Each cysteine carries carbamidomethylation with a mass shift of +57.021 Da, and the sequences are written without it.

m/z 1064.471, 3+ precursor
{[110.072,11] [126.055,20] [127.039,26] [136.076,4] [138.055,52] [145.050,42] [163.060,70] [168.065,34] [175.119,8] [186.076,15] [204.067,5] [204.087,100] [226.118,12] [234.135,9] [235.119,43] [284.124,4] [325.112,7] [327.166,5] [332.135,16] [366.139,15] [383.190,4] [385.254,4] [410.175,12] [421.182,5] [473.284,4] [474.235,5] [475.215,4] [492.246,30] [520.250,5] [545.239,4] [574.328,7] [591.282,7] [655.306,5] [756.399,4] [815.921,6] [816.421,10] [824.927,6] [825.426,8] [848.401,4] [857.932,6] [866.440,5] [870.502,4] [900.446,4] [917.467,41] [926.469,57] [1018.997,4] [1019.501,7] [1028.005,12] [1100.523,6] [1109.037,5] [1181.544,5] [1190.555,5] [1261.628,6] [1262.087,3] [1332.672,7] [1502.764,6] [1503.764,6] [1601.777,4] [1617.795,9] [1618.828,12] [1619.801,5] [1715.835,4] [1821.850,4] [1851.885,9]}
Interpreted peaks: 175.119: y1; 473.284: y4; 574.328: y5; 756.399: y14++; 235.119: b2; 421.182: b4; 520.250: b5; 591.282: b6; 848.401: b8; 332.135: b3-H2O; 138.055: HexNAc fragment; 168.065: HexNAc-2H2O; 186.076: HexNAc-H2O; 204.087: HexNAc; 366.139: HexHexNAc; 824.927: Y0++; 926.469: Y1++; 1028.005: Y2++; 1109.037: Y3++; 284.124: internal PDA; 383.190: internal PDAV; 110.072: imm(H); 825.426: Y0++ isotope
Peptide: HPDAVAWAN[Glycan:HexNAc2Hex7]LTNAIR picked at isotope +2 [90%]
Chemical formula: C131H209N25O66
Calculated mass: 3188.3767 Da
Intensity explained: 49%
Cleavages seen: 9 of 14
Protein: Putative phospholipase B-like 2 (PLBD2, Q8NHP8)
Location: 80-94
Protein's organism: Homo sapiens
Precursor neutral mass: 3190.391 Da (M+2 peak)
Order not shown by the fragments: D3-A4, W7-A8, N9-L10, N12-I14

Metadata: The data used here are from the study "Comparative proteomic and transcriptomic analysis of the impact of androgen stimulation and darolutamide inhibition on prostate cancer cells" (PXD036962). The biological material was derived from Homo sapiens. Sample conditions: strain: VCaP; material: prostate cancer cell line. The protease used was trypsin. Mass spectrometer Q Exactive Plus, fragmentation HCD.